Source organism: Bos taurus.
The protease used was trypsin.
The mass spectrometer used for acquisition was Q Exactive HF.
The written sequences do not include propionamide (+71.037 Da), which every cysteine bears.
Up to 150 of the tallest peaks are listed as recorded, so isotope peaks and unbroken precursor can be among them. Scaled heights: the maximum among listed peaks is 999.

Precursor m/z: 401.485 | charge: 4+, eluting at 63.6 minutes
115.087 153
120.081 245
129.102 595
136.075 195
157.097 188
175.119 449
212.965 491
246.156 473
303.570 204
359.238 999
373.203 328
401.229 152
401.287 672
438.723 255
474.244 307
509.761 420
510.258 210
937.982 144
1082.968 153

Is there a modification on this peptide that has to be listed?
No reportable modification.

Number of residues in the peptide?
Number of residues: 15.

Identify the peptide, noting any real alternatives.
GVEKPPHMAALILAR
Assignment confidence: 0.99
Not ruled out: none found

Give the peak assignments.
359.24 (y3), 129.10 (a2), 246.16 (y2), 175.12 (y1), 509.76 (b10(2+)), 373.20 (b7(2+)), 474.24 (b9(2+)), 438.72 (b8(2+)), 510.26 (b10(2+) isotope), 157.10 (b2)

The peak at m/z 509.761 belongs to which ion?
It is b10(2+) at m/z 509.761: the first 10 residues (GVEKPPHMAA), charge 2+.

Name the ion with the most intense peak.
Peak at m/z 359.238, assigned y3: the last 3 residues (LAR), charge 1+.

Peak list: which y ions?
y1, y2 and y3.

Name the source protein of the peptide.
N-acylneuraminate cytidylyltransferase (CMAS, Q3SZM5), residues 38 to 52.